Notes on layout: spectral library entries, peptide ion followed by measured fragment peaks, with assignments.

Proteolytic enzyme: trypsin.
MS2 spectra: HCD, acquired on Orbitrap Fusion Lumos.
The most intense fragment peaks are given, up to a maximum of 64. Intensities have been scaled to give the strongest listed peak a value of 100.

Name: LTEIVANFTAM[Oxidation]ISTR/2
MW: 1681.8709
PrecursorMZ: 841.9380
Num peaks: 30
175.118 30 y1
181.612 34
197.128 47 b2-18
215.138 38 b2
231.096 43 internal TE
254.078 22
271.843 21
326.169 61 b3-18
344.180 78 b3
416.014 20
429.270 25 a4
438.036 22
443.248 34 internal TEIV
457.263 25 b4
681.470 21
703.234 22
716.749 23
795.398 40 y7
878.466 29 y8-64
942.464 52 y8
992.506 32 y9-64
993.506 53
1056.508 48 y9
1057.502 49
1063.545 85 y10-64
1127.541 100 y10
1162.611 45 y11-64
1163.619 50 y11-64+i
1226.613 69 y11
1275.692 38 y12-64
Conf.: very strong